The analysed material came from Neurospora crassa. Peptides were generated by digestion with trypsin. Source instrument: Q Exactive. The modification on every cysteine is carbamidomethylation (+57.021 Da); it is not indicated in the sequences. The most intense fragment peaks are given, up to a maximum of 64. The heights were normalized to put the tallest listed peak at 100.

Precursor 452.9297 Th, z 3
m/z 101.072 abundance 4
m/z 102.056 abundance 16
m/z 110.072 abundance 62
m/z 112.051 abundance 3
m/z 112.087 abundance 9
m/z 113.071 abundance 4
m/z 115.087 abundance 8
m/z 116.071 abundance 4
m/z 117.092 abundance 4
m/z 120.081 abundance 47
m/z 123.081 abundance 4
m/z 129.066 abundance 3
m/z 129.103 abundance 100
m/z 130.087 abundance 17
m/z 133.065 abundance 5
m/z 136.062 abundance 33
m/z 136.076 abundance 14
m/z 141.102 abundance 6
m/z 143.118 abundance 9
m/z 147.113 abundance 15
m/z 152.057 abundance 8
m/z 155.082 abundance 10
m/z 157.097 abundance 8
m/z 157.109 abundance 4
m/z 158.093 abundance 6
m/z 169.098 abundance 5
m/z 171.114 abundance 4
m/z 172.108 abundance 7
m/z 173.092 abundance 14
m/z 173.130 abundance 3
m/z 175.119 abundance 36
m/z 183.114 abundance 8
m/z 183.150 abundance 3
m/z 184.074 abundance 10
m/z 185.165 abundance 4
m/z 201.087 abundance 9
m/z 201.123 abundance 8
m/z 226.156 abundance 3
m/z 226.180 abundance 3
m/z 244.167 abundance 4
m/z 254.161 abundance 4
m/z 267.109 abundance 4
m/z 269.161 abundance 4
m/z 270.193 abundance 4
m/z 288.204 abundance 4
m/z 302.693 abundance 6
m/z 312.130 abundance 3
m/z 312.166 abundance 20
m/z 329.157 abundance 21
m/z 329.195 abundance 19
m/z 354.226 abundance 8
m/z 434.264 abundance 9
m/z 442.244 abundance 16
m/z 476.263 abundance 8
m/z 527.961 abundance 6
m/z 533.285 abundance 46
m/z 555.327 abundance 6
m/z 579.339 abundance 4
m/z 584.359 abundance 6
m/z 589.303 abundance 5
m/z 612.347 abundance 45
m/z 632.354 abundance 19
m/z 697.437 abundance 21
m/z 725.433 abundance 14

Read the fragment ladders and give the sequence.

Precursor m/z = 452.9297, charge = 3+, neutral mass = 1355.767 Da.

We read the y series from the C-terminus, starting from water plus a proton (19.018):
y1 175.119: +156.101 = R
y3 329.195: +154.076 = perhaps G + P (order unknown)
y4 476.263: +147.068 = F
y5 533.285: +57.022 = G
y6 632.354: +99.069 = V
What remains between the final y ion and the whole peptide (MH+)? 724.42 = an unread stretch

b series from the N-terminal end, starting value H+ (1.007):
b 329.157: +328.150 = an unread stretch
b 442.244: +113.087 = L/I
b 555.327: +113.083 = L/I
b 612.347: +57.020 = G
b 725.433: +113.086 = L/I

From these steps alone: (328.150 Da)LLGLVGF(154.076 Da)R. L stands for leucine or isoleucine, which have the same mass.

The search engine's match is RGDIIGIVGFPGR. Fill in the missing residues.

The gap of 328.150 is RGD, calculated 328.150.
The gap of 154.076 is PG, calculated 154.074.
Peptide mass: 1355.767 Da (calculated).

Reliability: very high
Peak labels: y1 (175.12); y3 (329.20); y4 (476.26); y5 (533.29); y6 (632.35); b3 (329.16); b4 (442.24); b5 (555.33); b6 (612.35); b7 (725.43); y1-H2O (157.11); y1-NH3 (158.09); y3-NH3 (312.17); b3-NH3 (312.13); b5-H2O^2 (269.16); a7 (697.44); imm. R-NH3 (112.09); imm. F (120.08)